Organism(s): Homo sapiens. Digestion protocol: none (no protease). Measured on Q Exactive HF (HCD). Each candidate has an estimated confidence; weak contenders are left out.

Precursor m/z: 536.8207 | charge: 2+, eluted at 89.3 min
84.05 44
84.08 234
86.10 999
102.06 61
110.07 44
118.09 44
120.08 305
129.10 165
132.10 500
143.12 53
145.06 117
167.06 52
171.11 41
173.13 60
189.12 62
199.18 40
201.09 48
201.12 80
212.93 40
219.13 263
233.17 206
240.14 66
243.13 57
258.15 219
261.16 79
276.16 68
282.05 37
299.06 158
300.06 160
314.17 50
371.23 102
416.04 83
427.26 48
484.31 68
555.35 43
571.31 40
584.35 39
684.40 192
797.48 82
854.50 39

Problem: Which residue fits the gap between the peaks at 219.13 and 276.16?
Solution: The gap amounts to 57.03; the matching residue is glycine (G) at residue mass 57.02.

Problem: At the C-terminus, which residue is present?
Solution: Residue: leucine or isoleucine (L/I).

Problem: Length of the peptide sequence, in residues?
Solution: Residue count: 10.

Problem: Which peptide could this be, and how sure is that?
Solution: KELIAEIGSL - 99%

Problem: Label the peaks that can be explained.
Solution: y1 = 132.10; y2 = 219.13; y3 = 276.16; b2 = 258.15; b3 = 371.23; b4 = 484.31; b5 = 555.35; b6 = 684.40; b7 = 797.48; b8 = 854.50; y2-H2O = 201.12; y6-H2O = 571.31; b2-H2O = 240.14; internal IG-CO = 143.12; internal GS = 145.06; internal IG = 171.11; internal AE = 201.09; internal EL = 243.13; internal IAE = 314.17; internal ELIA = 427.26; Imm-E-H2O = 84.05; Imm-K-NH3 = 84.08; Imm-L/I = 86.10; Imm-E = 102.06

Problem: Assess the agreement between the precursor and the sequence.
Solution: Theory gives m/z 536.8161; the error is then +8.6 ppm.

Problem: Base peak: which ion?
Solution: m/z 86.10: Imm-L/I, the immonium ion of leucine or isoleucine.